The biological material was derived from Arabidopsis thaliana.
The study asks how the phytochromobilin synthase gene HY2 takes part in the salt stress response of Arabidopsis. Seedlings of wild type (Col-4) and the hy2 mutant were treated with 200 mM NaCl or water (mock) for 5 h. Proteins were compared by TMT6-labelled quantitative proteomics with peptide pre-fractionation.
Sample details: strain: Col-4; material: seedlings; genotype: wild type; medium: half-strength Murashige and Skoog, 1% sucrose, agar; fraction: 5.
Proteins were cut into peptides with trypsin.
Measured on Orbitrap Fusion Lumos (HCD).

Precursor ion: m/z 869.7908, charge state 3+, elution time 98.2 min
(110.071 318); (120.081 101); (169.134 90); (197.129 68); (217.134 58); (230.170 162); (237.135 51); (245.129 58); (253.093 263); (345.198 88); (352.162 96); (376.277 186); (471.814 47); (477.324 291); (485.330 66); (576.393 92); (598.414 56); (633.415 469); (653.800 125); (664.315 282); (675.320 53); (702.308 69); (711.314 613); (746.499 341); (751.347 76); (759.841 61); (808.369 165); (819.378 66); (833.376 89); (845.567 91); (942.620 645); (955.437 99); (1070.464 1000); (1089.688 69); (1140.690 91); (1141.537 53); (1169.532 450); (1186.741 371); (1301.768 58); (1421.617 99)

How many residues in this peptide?
20 residues long.

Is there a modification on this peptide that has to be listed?
Yes, the following: a TMT 6/10/11-plex tag on the N-terminus and a TMT 6/10/11-plex tag on K20.

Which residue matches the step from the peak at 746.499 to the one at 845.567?
The gap amounts to 99.068; the matching residue is valine (V) at residue mass 99.068.

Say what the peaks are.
{"y1": 376.277, "y2": 477.324, "y3": 576.393, "y4": 633.415, "y5": 746.499, "y6": 845.567, "y7": 942.620, "y7^2+": 471.814, "y8": 1089.688, "y9": 1186.741, "y10": 1301.768, "b1": 345.198, "b4": 664.315, "b5": 751.347, "b6": 808.369, "b7": 955.437, "b8": 1070.464, "b9": 1169.532, "b10^2+": 653.800, "b11": 1421.617, "b11^2+": 711.314, "b12^2+": 759.841, "b13^2+": 833.376, "b11-H2O^2+": 702.308, "a9": 1141.537, "int PV-CO": 169.134, "int PV": 197.129, "int PF-CO": 217.134, "int VH": 237.135, "int PF": 245.129, "int HD": 253.093, "int DVH": 352.162, "immonium H": 110.071, "immonium F": 120.081, "whole tag": 230.170}

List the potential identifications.
[+229.1629]-DFGDSGFDVHDPFPVLGVTK[+229.1629] (0.99)

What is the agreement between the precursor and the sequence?
A theoretical m/z of 869.7880 puts the error at +3.2 ppm.

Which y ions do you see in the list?
y1, y2, y3, y4, y5, y6, y7, y8, y9 and y10.

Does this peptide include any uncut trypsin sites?
Zero.